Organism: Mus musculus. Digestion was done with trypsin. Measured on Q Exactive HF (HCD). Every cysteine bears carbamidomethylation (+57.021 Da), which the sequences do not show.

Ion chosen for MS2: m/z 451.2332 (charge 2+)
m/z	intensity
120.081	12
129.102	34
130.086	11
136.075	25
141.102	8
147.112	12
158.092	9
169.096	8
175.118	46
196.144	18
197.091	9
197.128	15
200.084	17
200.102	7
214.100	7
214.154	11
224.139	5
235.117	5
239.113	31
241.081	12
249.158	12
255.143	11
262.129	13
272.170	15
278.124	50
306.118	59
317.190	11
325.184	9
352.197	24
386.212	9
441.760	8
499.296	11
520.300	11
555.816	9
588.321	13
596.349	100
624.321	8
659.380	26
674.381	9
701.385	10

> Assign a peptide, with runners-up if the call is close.
[Gln->pyro-Glu]-QGHPLNPR
How sure: secure
Lower-ranked matches: -

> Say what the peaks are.
y1-NH3 = 158.092, y1 = 175.118, internal HP = 235.117, y2-NH3 = 255.143, y2 = 272.170, a3 = 278.124, b3 = 306.118, internal PLN = 325.184, y3 = 386.212, y4 = 499.296, y5 = 596.349

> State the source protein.
Tonsoku-like protein (Tonsl, Q6NZL6), residues 551 to 558.

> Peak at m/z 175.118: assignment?
m/z 175.118 represents y1, namely the last residue (R), charge 1+.